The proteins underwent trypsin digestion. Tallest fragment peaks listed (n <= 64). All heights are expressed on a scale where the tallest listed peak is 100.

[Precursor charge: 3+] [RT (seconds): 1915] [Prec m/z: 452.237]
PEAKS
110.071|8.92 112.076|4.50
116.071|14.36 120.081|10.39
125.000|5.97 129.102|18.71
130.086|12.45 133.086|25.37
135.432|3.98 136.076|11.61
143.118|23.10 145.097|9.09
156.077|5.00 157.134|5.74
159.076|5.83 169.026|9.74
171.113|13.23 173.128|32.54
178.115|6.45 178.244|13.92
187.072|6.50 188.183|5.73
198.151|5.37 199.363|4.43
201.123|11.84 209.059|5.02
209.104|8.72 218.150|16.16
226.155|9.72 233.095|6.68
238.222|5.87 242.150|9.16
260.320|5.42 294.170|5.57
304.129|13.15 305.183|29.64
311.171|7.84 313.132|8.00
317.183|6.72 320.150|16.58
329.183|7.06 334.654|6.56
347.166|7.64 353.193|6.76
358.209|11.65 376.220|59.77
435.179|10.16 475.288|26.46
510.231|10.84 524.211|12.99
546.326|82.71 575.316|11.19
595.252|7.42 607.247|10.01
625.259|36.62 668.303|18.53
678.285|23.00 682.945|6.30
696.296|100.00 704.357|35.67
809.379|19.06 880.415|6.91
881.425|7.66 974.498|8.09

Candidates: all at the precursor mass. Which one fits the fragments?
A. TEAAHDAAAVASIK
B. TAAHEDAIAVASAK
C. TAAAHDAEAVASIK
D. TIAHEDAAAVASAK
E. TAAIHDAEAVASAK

B
Totals of matched b and y ions: 4 for A, 11 for B, 0 for C, 7 for D and 7 for E.

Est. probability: 99%
Ions assigned:
immonium H 110.07
y1-H2O 129.10
y1-NH3 130.09
internal AV-CO 143.12
a2 145.10
internal AS 159.08
internal AV 171.11
internal DA 187.07
y2-NH3 201.12
internal AH 209.10
y2 218.15
internal AVA 242.15
b6-H2O 2+ 304.13
y3 305.18
b6 2+ 313.13
internal AVAS 329.18
y4-H2O 358.21
y4 376.22
y5 475.29
b5 510.23
y6 546.33
b6-H2O 607.25
b6 625.26
a7 668.30
b7-H2O 678.29
b7 696.30
b8 809.38
b9 880.42
b9 isotope 881.43